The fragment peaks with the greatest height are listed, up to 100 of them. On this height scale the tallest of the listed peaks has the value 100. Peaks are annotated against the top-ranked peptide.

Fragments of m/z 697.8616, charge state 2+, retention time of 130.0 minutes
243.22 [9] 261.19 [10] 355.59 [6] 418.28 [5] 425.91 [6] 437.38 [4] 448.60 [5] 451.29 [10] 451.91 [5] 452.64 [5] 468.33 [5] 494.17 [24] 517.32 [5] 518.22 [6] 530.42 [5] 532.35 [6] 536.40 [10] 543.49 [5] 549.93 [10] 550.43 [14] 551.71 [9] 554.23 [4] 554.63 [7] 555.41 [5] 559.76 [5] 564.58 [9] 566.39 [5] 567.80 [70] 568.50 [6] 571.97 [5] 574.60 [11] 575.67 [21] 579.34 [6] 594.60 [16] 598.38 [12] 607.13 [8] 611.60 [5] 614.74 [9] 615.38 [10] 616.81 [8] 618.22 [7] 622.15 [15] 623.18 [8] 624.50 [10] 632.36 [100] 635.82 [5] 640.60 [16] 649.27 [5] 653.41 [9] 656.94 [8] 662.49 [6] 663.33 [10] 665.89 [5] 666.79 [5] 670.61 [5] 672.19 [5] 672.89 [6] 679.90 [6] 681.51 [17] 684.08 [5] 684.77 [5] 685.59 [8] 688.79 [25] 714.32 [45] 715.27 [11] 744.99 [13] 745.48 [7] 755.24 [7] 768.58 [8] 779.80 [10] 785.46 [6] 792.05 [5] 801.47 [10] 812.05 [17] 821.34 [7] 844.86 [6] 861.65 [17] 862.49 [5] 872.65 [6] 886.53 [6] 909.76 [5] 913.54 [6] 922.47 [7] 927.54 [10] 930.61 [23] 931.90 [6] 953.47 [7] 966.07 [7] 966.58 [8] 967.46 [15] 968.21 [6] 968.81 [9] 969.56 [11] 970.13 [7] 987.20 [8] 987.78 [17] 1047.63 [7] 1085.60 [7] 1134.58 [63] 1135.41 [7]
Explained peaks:
m/z 243.22: y2-H2O+
m/z 261.19: y2+
m/z 468.33: b1+
m/z 594.60: y5+
m/z 615.38: b2+
m/z 663.33: y6-H2O+
m/z 681.51: y6+
m/z 688.79: prec-H2O++
m/z 714.32: b3+
m/z 715.27: b3+ M+1
m/z 801.47: b4+
m/z 927.54: y8+
m/z 930.61: b5+
m/z 969.56: b6-H2O+
m/z 987.78: b6+
m/z 1134.58: b7+
m/z 1135.41: b7+ M+1
ID: (+304.21)-YFVSEGFEL
Certainty: confident
Formula: C61[13C]7H96N10[15N]2O19; Monoisotopic mass: 1393.7090 Da; Explained intensity: 27%; Backbone bonds with an ion: 7 of 8; Protein match: Aspartate aminotransferase, cytoplasmic (Got1, P05201); Residues: 243-251; Precursor neutral mass: 1393.709 Da; Residues whose order the peaks leave open: E8-L9

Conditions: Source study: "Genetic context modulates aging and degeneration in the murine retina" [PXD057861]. In terms of species, the sample is from Mus musculus. The sample: material: retina; mixed conditions: nine mouse strains at 4, 12 and 18 months, both sexes, plus pooled carrier channel. The peptides result from digestion with trypsin. MS/MS on Orbitrap Eclipse, fragmentation by CID. Fragments were measured at unit resolution, so match them within 0.5 m/z.